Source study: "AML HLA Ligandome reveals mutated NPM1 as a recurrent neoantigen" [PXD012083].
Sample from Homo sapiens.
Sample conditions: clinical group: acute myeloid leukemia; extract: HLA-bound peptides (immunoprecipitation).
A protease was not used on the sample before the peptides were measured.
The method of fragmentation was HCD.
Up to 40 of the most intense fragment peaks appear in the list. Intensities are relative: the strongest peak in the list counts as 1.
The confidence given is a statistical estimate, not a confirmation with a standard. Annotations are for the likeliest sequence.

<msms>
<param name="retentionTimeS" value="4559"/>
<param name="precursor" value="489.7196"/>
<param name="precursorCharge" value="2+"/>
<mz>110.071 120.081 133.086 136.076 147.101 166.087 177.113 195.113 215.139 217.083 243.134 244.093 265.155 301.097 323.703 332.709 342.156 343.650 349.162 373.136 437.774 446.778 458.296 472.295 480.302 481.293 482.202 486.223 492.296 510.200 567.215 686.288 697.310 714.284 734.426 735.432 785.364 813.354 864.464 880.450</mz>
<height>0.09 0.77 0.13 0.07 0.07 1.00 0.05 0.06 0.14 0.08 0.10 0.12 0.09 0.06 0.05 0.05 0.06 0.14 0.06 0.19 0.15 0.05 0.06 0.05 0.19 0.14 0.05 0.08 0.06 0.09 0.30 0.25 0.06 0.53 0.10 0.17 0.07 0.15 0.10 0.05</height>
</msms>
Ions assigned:
- y1 +F, 166.09
- y2 +V, 265.16
- b3 +DEQ, 373.14
- b4 +H, 510.20
- b5 +G, 567.22
- b6 +F, 714.28
- b7 +V, 813.35
- a2, 217.08
- a4, 482.20
- a6, 686.29
- a7, 785.36
- HGF internal, 342.16
- imm H, 110.07
- imm F, 120.08
Possible peptides:
1. DEQHGFVF, probability 0.99
Mods: none
Monoisotopic mass: 977.4243 Da
Error: +0.4 ppm
Residues whose order the peaks leave open: D1-Q3